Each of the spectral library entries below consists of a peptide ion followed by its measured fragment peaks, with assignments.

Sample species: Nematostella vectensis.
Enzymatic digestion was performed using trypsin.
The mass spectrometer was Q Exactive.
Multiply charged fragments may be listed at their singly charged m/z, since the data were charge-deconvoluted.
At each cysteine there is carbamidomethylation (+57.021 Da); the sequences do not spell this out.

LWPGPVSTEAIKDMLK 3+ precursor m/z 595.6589
127.09 (24)
129.10 (14) = y1-H2O
130.09 (6) = y1-NH3
132.08 (8)
136.08 (12)
141.10 (41)
147.11 (9) = y1
155.08 (13)
157.13 (5)
159.09 (9) = W immonium
165.05 (5)
169.10 (9)
169.13 (12)
170.06 (2)
171.15 (3)
175.09 (17)
175.12 (3)
182.08 (10)
185.13 (4)
187.09 (16)
197.13 (5)
199.11 (3)
199.14 (6)
201.12 (5)
203.09 (16)
227.10 (13)
227.15 (2)
240.13 (5)
242.15 (3)
260.20 (3) = y2
272.18 (28) = a2
278.15 (7)
283.13 (8)
300.17 (20) = b2
323.21 (12)
340.18 (9)
351.20 (7) = internal PGPV
389.15 (7)
391.24 (3) = y3
446.24 (51)
468.24 (8)
488.26 (2)
506.26 (3) = y4
539.28 (7) = internal PGPVST
568.30 (6) = y10++
605.30 (4)
614.34 (6)
615.24 (9)
632.30 (18)
634.36 (7) = y5
646.35 (14)
745.39 (33)
858.47 (7)
876.51 (2)
877.50 (7)
927.42 (5)
929.52 (14) = y8-H2O
947.53 (3)
1048.57 (5) = y9
1049.56 (2)
1135.60 (13) = y10
1331.72 (34) = y12
1388.74 (23) = y13
1485.80 (100) = y14
P(correct): 98%

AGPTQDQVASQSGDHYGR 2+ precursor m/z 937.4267
155.08 (2) = internal GP
171.11 (7) = internal VA
175.12 (6) = y1
181.10 (5) = internal PT-H2O
199.11 (7) = internal PT
226.12 (2) = b3
228.13 (2) = internal QV
232.14 (15) = y2
238.12 (3)
244.09 (4) = internal QD
281.16 (2)
309.15 (15) = b4-H2O
327.17 (14) = b4
355.12 (2)
366.18 (2)
372.15 (2) = internal QDQ
395.20 (13) = y3
420.19 (4)
424.18 (2)
437.21 (4) = b5-H2O
438.20 (2) = b5-NH3
442.19 (14) = internal PTQD
455.23 (2) = b5
459.22 (2)
471.22 (2) = internal QDQV
499.21 (2)
515.24 (2) = y4-NH3
532.26 (54) = y4
535.22 (2)
552.24 (5) = b6-H2O
553.23 (4) = b6-NH3
570.25 (13) = b6
587.28 (4)
644.29 (2) = y12-NH3++
647.29 (2) = y5
652.29 (2)
669.32 (2) = internal PTQDQV
680.30 (4) = b7-H2O
698.31 (2) = b7
704.31 (11) = y6
774.85 (2)
791.34 (23) = y7
797.38 (4) = b8
864.89 (2) = y16-NH3++
868.42 (2) = b9
901.90 (3) = y17++
902.39 (6)
919.40 (10) = y8
928.42 (8) = parent-H2O++
989.41 (2) = y9-NH3
1006.43 (40) = y9
1059.47 (2) = y10-H2O
1060.45 (5) = y10-NH3
1077.47 (80) = y10
1176.54 (29) = y11
1287.58 (8) = y12-NH3
1304.60 (24) = y12
1419.63 (34) = y13
1529.66 (9) = y14-H2O
1547.68 (8) = y14
1745.78 (21) = y16
1839.80 (8)
1856.81 (16)
1873.84 (100) = parent
P(correct): 99%

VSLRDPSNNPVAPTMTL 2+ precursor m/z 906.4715
129.10 (12)
136.08 (5)
143.12 (2) = internal VA-CO
147.11 (2)
156.08 (8)
169.13 (2) = internal PV-CO
171.11 (4) = internal VA
181.10 (8) = internal PT-H2O
197.13 (3) = internal PV
199.11 (12) = internal PT
200.14 (2)
205.10 (4) = internal TM-CO
215.14 (4) = y2-H2O
228.13 (3)
233.10 (7) = internal TM
233.15 (6) = y2
240.13 (1)
249.12 (2)
252.13 (2) = internal APT-H2O
268.17 (3) = internal PVA
269.16 (5)
270.14 (2) = internal APT
300.15 (1)
312.14 (8) = internal PTM-H2O
325.19 (2)
330.15 (10) = internal PTM
341.22 (3)
343.20 (3)
364.19 (5) = y3
373.19 (1)
401.18 (2) = internal APTM
413.18 (8)
431.20 (11) = internal PTMT
456.29 (2) = b4
475.18 (4)
484.22 (2)
490.78 (2)
502.24 (2)
540.77 (4) = b10++
544.28 (6) = y5-H2O
562.29 (42) = y5
571.32 (7) = b5
617.31 (2) = b12-NH3++
633.33 (11) = y6
638.25 (4)
664.34 (2)
710.83 (2)
829.45 (4) = y8
854.43 (4)
869.45 (4) = b8
889.43 (2)
901.41 (2)
955.49 (4) = a9
983.49 (25) = b9
1130.62 (2)
1151.60 (5)
1151.61 (11) = a11
1152.63 (6)
1179.61 (35) = b11
1181.61 (3)
1222.66 (23) = a12
1233.63 (6) = b12-NH3
1250.65 (100) = b12
1705.86 (8)
P(correct): 99%

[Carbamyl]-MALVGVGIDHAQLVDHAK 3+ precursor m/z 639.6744
133.04 (5)
136.08 (24)
143.12 (10) = internal GI-CO
147.06 (9) = a1
147.11 (7) = y1
159.09 (11)
171.11 (5) = internal GI
173.13 (7)
175.05 (34) = b1
175.12 (8)
185.16 (5)
200.14 (4) = y2-H2O
201.12 (5) = y2-NH3
203.08 (5)
209.10 (5) = internal HA
214.12 (4) = internal GVG
215.14 (6)
228.13 (6)
229.12 (6) = internal ID
246.09 (65) = b2
256.14 (5)
262.09 (4)
283.14 (5)
284.14 (7)
290.08 (8)
331.18 (11) = a3
355.21 (12) = y3
359.17 (39) = b3
458.24 (5) = b4
470.24 (7) = y4
515.26 (6) = b5
588.34 (4)
619.35 (6)
621.81 (4)
643.34 (6) = y12-H2O++
744.39 (5)
777.37 (6)
790.42 (4)
810.41 (5)
810.89 (4)
877.48 (7)
881.48 (8) = y8
891.45 (4)
924.43 (6)
977.49 (4)
990.55 (8)
991.53 (4)
1018.54 (18) = y9
1061.49 (4)
1105.57 (5)
1133.56 (16) = y10
1303.68 (31) = y12
1313.66 (8)
1334.61 (7)
1402.74 (7) = y13
1412.73 (4)
1433.68 (17)
1441.75 (17) = y14-H2O
1459.77 (100) = y14
1540.82 (5) = y15-H2O
1558.83 (61) = y15
1671.92 (16) = y16
1693.95 (14)
1742.97 (14) = y17
P(correct): 90%